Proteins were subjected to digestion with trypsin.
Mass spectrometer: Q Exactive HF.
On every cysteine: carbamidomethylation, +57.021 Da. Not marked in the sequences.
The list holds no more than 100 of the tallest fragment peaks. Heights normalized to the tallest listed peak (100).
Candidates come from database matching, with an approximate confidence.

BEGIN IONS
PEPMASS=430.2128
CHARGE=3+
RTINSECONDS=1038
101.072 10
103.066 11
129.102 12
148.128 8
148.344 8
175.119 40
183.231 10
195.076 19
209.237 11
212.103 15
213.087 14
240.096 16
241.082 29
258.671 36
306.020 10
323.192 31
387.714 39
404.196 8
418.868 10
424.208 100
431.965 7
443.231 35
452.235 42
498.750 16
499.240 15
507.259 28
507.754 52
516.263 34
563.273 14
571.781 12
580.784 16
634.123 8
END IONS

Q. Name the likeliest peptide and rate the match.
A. QEQEEEGRKR - confident, 99%

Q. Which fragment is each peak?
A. precursor-H2O³⁺ = 424.208, y8-NH3²⁺ = 507.754, y7²⁺ = 452.235, y1 = 175.119, y6²⁺ = 387.714, y4²⁺ = 258.671, y7-H2O²⁺ = 443.231, y8²⁺ = 516.263, y5²⁺ = 323.192, b2-NH3 = 241.082, y8-H2O²⁺ = 507.259, b2-H2O = 240.096, y9²⁺ = 580.784, y9-H2O²⁺ = 571.781, a1 = 101.072

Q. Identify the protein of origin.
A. Cytosolic acyl coenzyme A thioester hydrolase (ACOT7, O00154), residues 184 to 193.

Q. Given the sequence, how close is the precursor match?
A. A theoretical m/z of 430.2129 puts the error at -0.1 ppm.

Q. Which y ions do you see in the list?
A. y1, y4, y5, y6, y7, y8 and y9.

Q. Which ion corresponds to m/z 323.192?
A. For m/z 323.192, the assignment is y5²⁺: the last 5 residues (EGRKR), charge 2+.